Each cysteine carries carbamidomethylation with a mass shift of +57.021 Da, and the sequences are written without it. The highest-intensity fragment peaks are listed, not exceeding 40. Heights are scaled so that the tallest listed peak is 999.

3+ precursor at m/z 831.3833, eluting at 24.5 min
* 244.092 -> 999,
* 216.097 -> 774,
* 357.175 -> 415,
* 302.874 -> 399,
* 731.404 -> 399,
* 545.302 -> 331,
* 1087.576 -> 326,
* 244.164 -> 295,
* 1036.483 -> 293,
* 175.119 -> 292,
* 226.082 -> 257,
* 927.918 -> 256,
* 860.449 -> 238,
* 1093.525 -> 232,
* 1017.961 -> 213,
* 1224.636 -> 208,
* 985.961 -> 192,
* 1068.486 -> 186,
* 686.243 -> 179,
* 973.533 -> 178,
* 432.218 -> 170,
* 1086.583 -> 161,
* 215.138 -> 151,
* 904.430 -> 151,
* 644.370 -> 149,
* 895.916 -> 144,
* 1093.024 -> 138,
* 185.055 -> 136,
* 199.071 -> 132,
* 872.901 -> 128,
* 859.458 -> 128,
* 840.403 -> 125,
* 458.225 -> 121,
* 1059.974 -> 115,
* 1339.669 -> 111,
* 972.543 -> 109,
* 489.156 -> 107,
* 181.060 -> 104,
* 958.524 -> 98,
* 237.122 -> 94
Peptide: NELTYQM(+15.99)EQDHN(+0.98)LQSVLQER
Assignment confidence: 0.50
Next best: NELTYQM(+15.99)EQDHNLQ(+0.98)SVLQER, 0.45
The site of the modification is ambiguous.
Source protein: ATP-dependent RNA helicase A (Dhx9, O70133) | Protein positions: 368-387 | Species: Mus musculus | Observed mass: 2491.128 Da
What each peak is for the leading candidate: 244.09 b2 | 216.10 a2 | 357.18 b3 | 731.40 y6 | 545.30 y4 | 1087.58 y9 | 1036.48 y17-CH4SO++ | 175.12 y1 | 226.08 b2-H2O | 927.92 y15-NH3++ | 1017.96 y16++ | 1224.64 y10 | 985.96 y16-CH4SO++ | 1068.49 y17++ | 432.22 y3 | 215.14 internal-LT | 644.37 y5 | 859.46 y7 | 458.23 b4 | 1059.97 y17-NH3++ | 1339.67 y11 | 972.54 y8

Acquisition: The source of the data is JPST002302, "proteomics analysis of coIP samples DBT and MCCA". The sample was prepared from Mus musculus. Experimental condition: treatment: anti-DBT antibody pull-down. Digestion of the proteins employed trypsin. Spectra from Q Exactive, fragmentation method HCD.